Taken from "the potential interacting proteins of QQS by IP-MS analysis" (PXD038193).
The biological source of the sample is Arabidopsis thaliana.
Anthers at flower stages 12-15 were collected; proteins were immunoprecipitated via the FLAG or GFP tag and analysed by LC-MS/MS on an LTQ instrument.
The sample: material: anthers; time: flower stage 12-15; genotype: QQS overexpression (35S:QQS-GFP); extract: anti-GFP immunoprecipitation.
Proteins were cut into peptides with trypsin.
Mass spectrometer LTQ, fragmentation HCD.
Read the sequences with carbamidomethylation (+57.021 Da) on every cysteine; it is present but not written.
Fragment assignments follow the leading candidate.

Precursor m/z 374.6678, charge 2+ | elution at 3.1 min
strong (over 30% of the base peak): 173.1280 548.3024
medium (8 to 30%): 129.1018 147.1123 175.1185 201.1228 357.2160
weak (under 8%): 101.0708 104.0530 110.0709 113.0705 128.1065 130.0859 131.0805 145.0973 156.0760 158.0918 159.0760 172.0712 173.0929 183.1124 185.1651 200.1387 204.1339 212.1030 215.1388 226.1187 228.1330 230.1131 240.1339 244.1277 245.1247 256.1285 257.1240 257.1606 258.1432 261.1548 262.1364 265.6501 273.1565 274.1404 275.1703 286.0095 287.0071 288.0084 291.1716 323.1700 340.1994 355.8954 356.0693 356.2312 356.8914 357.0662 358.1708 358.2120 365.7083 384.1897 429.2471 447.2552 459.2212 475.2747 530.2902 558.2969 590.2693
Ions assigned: 156.0760 -> y(1) +H; 257.1240 -> y(2) +T; 358.1708 -> y(3) +T; 459.2212 -> y(4) +T; 230.1131 -> y(4)^2+; 159.0760 -> b(2) +GT; 131.0805 -> a(2); 104.0530 -> imm(M); 110.0709 -> imm(H)
Likeliest peptide: GTMTTTH
Confidence: 0.75
Measured neutral mass: 747.321 Da